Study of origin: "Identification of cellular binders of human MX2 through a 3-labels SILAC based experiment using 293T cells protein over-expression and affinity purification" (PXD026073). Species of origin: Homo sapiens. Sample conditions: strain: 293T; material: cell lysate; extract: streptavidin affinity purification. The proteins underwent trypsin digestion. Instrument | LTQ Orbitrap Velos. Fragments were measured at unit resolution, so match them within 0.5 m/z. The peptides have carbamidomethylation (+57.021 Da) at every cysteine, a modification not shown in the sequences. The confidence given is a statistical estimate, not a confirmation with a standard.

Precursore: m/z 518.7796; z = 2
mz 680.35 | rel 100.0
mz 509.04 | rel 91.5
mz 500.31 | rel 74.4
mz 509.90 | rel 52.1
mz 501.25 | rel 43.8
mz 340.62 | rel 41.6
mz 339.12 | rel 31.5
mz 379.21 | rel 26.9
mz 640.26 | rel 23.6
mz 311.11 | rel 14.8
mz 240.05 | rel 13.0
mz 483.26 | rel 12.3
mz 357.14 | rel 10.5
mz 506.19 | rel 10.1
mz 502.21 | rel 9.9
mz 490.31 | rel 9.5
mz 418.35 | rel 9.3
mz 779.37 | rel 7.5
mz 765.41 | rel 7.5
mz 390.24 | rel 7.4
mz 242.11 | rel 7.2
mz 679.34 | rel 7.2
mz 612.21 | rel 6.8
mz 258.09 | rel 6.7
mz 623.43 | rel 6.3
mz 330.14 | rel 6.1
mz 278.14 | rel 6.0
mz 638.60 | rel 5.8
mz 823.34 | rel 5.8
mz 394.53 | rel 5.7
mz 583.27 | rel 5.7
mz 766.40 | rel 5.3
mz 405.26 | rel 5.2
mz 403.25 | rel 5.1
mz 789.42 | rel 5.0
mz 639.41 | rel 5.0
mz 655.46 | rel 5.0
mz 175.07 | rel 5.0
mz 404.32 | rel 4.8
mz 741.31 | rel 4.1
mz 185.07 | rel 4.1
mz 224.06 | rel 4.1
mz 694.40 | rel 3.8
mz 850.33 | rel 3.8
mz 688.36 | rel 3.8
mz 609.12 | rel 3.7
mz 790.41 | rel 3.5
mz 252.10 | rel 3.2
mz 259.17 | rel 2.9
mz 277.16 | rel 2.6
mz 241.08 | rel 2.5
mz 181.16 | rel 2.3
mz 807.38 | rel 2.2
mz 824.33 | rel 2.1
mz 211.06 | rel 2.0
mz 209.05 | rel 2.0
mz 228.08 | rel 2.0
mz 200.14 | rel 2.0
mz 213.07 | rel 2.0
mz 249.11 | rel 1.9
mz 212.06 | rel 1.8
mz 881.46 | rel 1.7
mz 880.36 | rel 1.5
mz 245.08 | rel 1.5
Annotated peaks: y6 680.35 | y6++ 340.62 | b3-H2O 339.12 | y3 379.21 | b6-H2O 640.26 | b2-H2O 240.05 | a5 483.26 | b3 357.14 | y7 779.37 | y7++ 390.24 | b2 258.09 | y2 278.14 | y5 583.27 | b7-H2O 741.31 | y1 181.16
Rank 1: EQVPGFTPR(+6) - secure, 99%
PTMs: a heavy SILAC label on R9; Elemental formula: C40[13C]6H71N13O14; Monoisotopic mass: 1035.5445 Da; Share of listed intensity explained: 39%; Backbone bonds with an ion: 6 of 8; Species: Homo sapiens